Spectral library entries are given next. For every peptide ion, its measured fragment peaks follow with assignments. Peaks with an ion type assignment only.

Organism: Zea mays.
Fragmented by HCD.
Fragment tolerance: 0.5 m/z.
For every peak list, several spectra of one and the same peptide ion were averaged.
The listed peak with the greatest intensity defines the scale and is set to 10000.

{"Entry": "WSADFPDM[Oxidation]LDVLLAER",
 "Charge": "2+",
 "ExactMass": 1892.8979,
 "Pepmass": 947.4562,
 "ms2": [[175.12, 2935, "y1"], [274.17, 2892, "b2"], [286.17, 3106, "y2-H2O"], [375.25, 3262, "y3"], [488.32, 2294, "y4"], [601.49, 2286, "y5"], [644.52, 4174, "y11++"], [700.63, 3905, "y6"], [718.13, 2659, "y12++"], [815.47, 3752, "y7"], [928.64, 2901, "y8"], [1190.52, 2086, "y10"], [1287.72, 10000, "y11"]]}
How sure: 0.99

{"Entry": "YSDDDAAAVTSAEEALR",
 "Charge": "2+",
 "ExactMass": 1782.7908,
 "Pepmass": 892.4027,
 "ms2": [[617.38, 759, "y5"], [775.49, 3188, "y7"], [876.55, 10000, "y8"], [877.53, 3198, "y8 M+1"], [975.60, 7427, "y9"], [976.59, 3093, "y9 M+1"], [1046.63, 9263, "y10"], [1047.62, 3733, "y10 M+1"], [1117.67, 6362, "y11"], [1118.68, 2661, "y11 M+1"], [1188.71, 2507, "y12"], [1189.72, 1138, "y12 M+1"], [1303.76, 1121, "y13"]]}
How sure: 0.99

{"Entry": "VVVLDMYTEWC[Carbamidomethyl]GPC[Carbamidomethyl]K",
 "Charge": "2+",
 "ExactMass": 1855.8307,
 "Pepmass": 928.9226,
 "ms2": [[621.35, 7983, "y5"], [807.43, 8223, "y6"], [808.42, 3201, "y6 M+1"], [936.47, 4253, "y7"], [1037.51, 10000, "y8"], [1038.51, 4775, "y8 M+1"], [1200.56, 8047, "y9"], [1201.55, 4573, "y9 M+1"], [1331.62, 4438, "y10"], [1332.62, 2996, "y10 M+1"], [1446.67, 6943, "y11"], [1447.66, 4861, "y11 M+1"], [1559.73, 3931, "y12"], [1560.73, 3135, "y12 M+1"]]}
How sure: 0.99

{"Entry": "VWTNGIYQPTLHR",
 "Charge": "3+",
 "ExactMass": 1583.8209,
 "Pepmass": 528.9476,
 "ms2": [[367.48, 829, "y6-H2O++"], [425.37, 1010, "y3"], [501.38, 220, "b4"], [526.42, 994, "y4"], [606.43, 713, "y5-NH3"], [623.46, 10000, "y5"], [624.45, 2373, "y5 M+1"], [653.50, 638, "b6-H2O"], [751.53, 1934, "y6"], [897.55, 757, "y7-NH3"], [898.50, 353, "y7-NH3 M+1"], [914.57, 4331, "y7"], [915.57, 1433, "y7 M+1"], [1027.67, 344, "y8"], [1084.66, 930, "y9"]]}
How sure: 0.99